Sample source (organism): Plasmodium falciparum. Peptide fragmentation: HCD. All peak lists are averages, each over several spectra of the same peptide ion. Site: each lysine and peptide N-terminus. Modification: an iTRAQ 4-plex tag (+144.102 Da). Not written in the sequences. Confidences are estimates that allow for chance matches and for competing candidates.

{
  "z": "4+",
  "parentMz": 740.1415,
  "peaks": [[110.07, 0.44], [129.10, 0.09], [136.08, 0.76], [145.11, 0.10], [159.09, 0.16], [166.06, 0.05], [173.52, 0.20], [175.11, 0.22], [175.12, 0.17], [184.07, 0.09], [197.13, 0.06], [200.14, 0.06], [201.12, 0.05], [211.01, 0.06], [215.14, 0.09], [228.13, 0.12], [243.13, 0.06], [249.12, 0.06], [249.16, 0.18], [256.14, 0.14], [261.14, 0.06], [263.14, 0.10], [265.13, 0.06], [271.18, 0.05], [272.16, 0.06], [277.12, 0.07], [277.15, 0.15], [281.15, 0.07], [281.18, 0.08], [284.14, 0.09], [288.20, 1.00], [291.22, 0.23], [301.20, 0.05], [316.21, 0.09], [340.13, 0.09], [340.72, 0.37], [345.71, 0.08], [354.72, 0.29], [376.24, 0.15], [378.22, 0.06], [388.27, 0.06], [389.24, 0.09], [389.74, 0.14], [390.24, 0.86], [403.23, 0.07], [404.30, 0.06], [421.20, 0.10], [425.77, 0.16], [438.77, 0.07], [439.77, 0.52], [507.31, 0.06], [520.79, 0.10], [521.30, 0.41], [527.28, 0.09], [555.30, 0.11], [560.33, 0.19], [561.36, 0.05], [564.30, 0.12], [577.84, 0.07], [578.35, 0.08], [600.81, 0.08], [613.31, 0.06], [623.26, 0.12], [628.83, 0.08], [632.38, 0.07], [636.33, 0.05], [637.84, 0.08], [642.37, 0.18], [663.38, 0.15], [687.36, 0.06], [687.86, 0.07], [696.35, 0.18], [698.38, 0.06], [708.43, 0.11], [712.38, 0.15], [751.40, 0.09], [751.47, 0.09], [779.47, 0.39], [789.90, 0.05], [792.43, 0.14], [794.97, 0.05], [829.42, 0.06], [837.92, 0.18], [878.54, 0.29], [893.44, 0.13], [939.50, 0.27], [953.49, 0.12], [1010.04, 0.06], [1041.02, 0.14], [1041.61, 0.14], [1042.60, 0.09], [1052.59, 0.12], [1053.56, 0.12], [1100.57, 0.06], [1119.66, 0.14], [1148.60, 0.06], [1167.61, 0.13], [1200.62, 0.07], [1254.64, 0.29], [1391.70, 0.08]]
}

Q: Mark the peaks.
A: y1 +R at 175.12 | y2 +L at 288.20 | y3 +D at 403.23 | y5 +FL at 663.38 | y6 +E at 792.43 | y7 +F at 939.50 | y8 +I at 1052.59 | y9 +D at 1167.61 | y10 +S at 1254.64 | y11 +H at 1391.70 | y11++ at 696.35 | y13++ +PW at 837.92 | b3 +KGS at 561.36 | b3++ at 281.18 | b4 +F at 708.43 | b4++ at 354.72 | b5 +A at 779.47 | b5++ at 390.24 | b6 +V at 878.54 | b6++ at 439.77 | b7++ +Y at 521.30 | b8++ +I at 577.84 | b9++ +E at 642.37 | b14++ at 953.49 | b15++ +I at 1010.04 | y2-NH3 at 271.18 | y14-H2O++ at 893.44 | b4-H2O++ at 345.71 | a5 at 751.47 | int. IE-CO at 215.14 | int. IE at 243.13 | int. FE-CO at 249.12 | int. YI-CO at 249.16 | int. PW-CO at 256.14 | int. VY at 263.14 | int. FE at 277.12 | int. YI at 277.15 | int. PW at 284.14 | int. HSD at 340.13 | int. PWH at 421.20 | int. PWHSD at 623.26 | imm H at 110.07 | imm Y at 136.08 | imm W at 159.09 | tag ion at 145.11 | b8++ 13C at 578.35

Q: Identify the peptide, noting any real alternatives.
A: KGSFAVYIEPWHSDIFEFLDLR
Reliability: 99%
Other possibilities: none

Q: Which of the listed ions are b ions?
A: b3, b4, b5, b6, b7, b8, b9, b14 and b15.

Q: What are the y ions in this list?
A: y1, y2, y3, y5, y6, y7, y8, y9, y10, y11 and y13.